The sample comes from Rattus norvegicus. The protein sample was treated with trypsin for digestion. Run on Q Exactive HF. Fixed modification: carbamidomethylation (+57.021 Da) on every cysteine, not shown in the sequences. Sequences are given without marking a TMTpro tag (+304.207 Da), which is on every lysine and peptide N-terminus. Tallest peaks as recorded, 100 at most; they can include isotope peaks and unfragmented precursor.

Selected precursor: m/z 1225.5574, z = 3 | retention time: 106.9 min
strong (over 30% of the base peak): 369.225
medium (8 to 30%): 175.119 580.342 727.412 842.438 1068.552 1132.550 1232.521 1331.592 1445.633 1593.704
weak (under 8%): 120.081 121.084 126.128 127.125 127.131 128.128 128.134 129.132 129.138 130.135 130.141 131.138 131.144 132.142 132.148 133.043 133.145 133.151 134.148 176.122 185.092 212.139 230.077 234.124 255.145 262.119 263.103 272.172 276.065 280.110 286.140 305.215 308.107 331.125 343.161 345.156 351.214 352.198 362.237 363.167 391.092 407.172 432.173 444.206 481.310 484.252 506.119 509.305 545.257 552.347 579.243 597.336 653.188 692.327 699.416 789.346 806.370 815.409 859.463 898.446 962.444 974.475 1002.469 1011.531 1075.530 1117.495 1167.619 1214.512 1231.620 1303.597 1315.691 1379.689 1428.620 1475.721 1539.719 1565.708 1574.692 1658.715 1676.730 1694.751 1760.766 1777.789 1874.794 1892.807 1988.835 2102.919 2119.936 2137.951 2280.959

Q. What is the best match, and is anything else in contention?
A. GFAFDCDDVNFTTDNLCFVGLM[+15.9949]SMIDPPR - probable

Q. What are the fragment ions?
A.
- 120.081: imm(F)
- 121.084: imm(F) iso1
- 126.128: tag reporter
- 127.125: tag reporter
- 127.131: tag reporter
- 128.128: tag reporter
- 128.134: tag reporter
- 129.132: tag reporter
- 129.138: tag reporter
- 130.135: tag reporter
- 130.141: tag reporter
- 131.138: tag reporter
- 131.144: tag reporter
- 132.142: tag reporter
- 132.148: tag reporter
- 133.043: imm(C(cam))
- 133.145: tag reporter
- 133.151: tag reporter
- 134.148: tag reporter
- 175.119: y_1+
- 176.122: y_1+ iso1
- 230.077: internal DN
- 234.124: internal NF-CO
- 255.145: y_2-NH3+
- 262.119: internal NF
- 263.103: internal FD
- 272.172: y_2+
- 276.065: internal DC
- 280.110: internal CF-CO
- 305.215: cleaved tag
- 308.107: internal CF
- 331.125: internal TDN
- 343.161: internal DNL
- 345.156: internal NFT-H2O
- 351.214: y_3-H2O+
- 352.198: y_3-NH3+
- 362.237: b_1+
- 363.167: internal NFT
- 369.225: y_3+
- 391.092: internal DCD
- 432.173: internal TTDN
- 444.206: internal TDNL
- 481.310: a_2+
- 484.252: y_4+
- 506.119: internal DCDD
- 509.305: b_2+
- 552.347: a_3+
- 580.342: b_3+
- 597.336: y_5+
- 699.416: a_4+
- 727.412: b_4+
- 815.409: y_7+
- 842.438: b_5+
- 898.446: y_8-CH4SO+
- 962.444: y_8+
- 974.475: a_6+
- 1002.469: b_6+
- 1011.531: y_9-CH4SO+
- 1068.552: y_10-CH4SO+
- 1075.530: y_9+
- 1117.495: b_7+
- 1132.550: y_10+
- 1167.619: y_11-CH4SO+
- 1214.512: b_8-H2O+
- 1231.620: y_11+
- 1232.521: b_8+
- 1303.597: a_9+
- 1331.592: b_9+
- 1428.620: b_10-NH3+
- 1445.633: b_10+
- 1574.692: b_11-H2O+
- 1676.730: b_12-NH3+
- 1892.807: b_14-NH3+
- 2119.936: b_16-NH3+

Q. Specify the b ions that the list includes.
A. b1, b2, b3, b4, b5, b6, b7, b8, b9 and b10.